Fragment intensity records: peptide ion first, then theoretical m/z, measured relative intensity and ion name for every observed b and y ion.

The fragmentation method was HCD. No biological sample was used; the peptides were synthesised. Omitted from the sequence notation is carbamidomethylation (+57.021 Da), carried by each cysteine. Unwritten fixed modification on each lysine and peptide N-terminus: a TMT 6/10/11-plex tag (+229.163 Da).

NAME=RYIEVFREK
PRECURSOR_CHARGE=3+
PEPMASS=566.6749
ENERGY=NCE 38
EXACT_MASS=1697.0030
331.213 (62) "y3++"; 376.276 (624) "y1"; 386.271 (250) "b1";
396.234 (375) "b4++"; 404.748 (62) "y4++"; 445.768 (62) "b5++";
454.282 (999) "y5++"; 505.318 (562) "y2"; 519.303 (125) "b6++";
575.345 (125) "y7++"; 597.353 (250) "b7++"; 656.877 (437) "y8++";
661.875 (125) "b8++"; 791.461 (624) "b4"; 890.530 (125) "b5"

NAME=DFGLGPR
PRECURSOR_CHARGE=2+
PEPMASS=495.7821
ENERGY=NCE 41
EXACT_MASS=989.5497
175.119 (250) "y1"; 272.172 (80) "y2"; 329.193 (90) "y3";
345.197 (460) "b1"; 442.277 (50) "y4"; 492.266 (200) "b2";
499.299 (110) "y5"; 549.287 (919) "b3"; 646.367 (999) "y6";
662.371 (320) "b4"; 719.393 (390) "b5"

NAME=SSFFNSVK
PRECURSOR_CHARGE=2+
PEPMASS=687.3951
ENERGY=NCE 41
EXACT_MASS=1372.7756
317.202 (559) "b1"; 376.276 (999) "y1"; 404.234 (749) "b2";
475.344 (330) "y2"; 551.303 (719) "b3"; 562.376 (440) "y3";
676.419 (360) "y4"; 698.371 (470) "b4"; 812.414 (629) "b5";
823.488 (230) "y5"; 899.446 (450) "b6"; 998.514 (120) "b7";
1057.588 (110) "y7"